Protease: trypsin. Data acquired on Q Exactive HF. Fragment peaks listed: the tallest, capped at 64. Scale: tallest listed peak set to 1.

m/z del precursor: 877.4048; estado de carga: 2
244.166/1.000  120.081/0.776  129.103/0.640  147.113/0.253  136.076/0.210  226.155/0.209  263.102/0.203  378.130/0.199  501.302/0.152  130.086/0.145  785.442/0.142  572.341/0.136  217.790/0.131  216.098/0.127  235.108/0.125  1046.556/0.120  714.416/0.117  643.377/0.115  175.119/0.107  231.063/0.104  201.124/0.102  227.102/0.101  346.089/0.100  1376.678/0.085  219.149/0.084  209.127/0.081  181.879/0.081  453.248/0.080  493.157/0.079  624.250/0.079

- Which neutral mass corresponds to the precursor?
  Neutral mass: 1752.795 Da; formula: (m/z − 1.00728) × 2.

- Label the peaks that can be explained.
  120.081 imm F | 129.103 y1-H2O | 130.086 y1-NH3 | 147.113 y1 | 201.124 int. SI | 216.098 int. TN | 226.155 y2-H2O | 231.063 int. DD | 235.108 a2 | 244.166 y2 | 263.102 b2 | 346.089 int. DDD | 378.130 b3 | 493.157 b4 | 501.302 y5 | 572.341 y6 | 643.377 y7 | 714.416 y8 | 1046.556 y12 | 1376.678 y15

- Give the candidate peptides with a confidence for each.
  FDDDTNGGFAAAAGSIPK 99%

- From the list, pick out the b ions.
  b2, b3 and b4.

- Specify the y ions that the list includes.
  y1, y2, y5, y6, y7, y8, y12 and y15.

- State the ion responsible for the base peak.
  m/z 244.166 = y2; the last 2 residues (PK), charge 1+.